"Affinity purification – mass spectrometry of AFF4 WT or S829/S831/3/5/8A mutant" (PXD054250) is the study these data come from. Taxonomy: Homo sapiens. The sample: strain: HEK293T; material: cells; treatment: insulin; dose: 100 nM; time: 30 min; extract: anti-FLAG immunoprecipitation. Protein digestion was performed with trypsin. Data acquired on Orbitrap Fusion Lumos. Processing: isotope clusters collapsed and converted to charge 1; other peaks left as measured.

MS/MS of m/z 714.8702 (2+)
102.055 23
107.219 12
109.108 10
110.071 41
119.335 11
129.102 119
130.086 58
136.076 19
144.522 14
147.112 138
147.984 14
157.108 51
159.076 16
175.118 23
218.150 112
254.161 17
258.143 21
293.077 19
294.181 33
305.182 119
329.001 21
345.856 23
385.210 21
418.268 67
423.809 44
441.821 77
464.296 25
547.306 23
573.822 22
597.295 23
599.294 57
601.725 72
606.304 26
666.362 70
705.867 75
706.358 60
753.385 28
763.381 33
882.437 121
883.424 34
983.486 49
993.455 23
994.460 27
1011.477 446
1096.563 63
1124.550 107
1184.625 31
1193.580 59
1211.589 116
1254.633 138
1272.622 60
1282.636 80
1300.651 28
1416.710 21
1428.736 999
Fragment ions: 1428.736 = precursor; 1011.477 = b9; 147.112 = y1; 1254.633 = y12-H2O; 882.437 = b8; 129.102 = y1-H2O; 305.182 = y3; 1211.589 = b11; 218.150 = y2; 1124.550 = b10; 1282.636 = b12; 705.867 = precursor-H2O(2+); 666.362 = b6; 418.268 = y4; 1096.563 = a10; 706.358 = precursor-NH3(2+); 1272.622 = y12; 1193.580 = b11-H2O; 130.086 = y1-NH3; 763.381 = y7; 753.385 = b7; 994.460 = b9-NH3; 606.304 = b11(2+); 464.296 = b4; 597.295 = b11-H2O(2+); 102.055 = E immonium; 993.455 = b9-H2O; 547.306 = y5; 254.161 = b2; 159.076 = internal-SA
Peptide candidates:
  RPPISDSEELSAK	0.99
Modifications: none; Calculated mass: 1427.7256 Da; Mass error: +0.2 ppm; Intensity explained: 81%; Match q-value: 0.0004; Source protein: Protein AF-9 (MLLT3, P42568); Protein positions: 284-296; Measured neutral mass: 1427.726 Da